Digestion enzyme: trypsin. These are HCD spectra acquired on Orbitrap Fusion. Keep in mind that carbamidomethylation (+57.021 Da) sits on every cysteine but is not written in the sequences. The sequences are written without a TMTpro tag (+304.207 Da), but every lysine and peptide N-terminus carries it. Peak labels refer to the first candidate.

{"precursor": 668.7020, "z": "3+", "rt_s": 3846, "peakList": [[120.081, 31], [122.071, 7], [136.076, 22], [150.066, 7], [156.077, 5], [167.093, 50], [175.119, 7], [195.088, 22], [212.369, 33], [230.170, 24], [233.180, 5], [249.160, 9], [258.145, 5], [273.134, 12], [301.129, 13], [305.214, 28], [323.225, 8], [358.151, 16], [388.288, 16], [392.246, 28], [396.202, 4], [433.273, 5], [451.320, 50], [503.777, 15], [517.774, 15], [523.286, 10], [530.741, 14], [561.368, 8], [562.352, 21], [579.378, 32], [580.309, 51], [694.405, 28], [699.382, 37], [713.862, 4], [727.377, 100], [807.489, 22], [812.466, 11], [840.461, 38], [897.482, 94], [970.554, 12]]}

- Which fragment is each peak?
  451.320 = y1 | 579.378 = y2 | 694.405 = y3 | 807.489 = y4 | 970.554 = y5 | 392.246 = b1 | 523.286 = b2 | 580.309 = b3 | 727.377 = b4 | 840.461 = b5 | 897.482 = b6 | 517.774 = b7++ | 561.368 = y2-H2O | 562.352 = y2-NH3 | 699.382 = a4 | 812.466 = a5 | 167.093 = int. GH-CO | 195.088 = int. GH | 273.134 = int. HY-CO | 301.129 = int. HY | 358.151 = int. GHY | 120.081 = imm. F | 136.076 = imm. Y | 305.214 = tag ion

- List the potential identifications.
  * SMGFIGHYLDQK (0.99)

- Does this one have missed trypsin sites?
  Zero.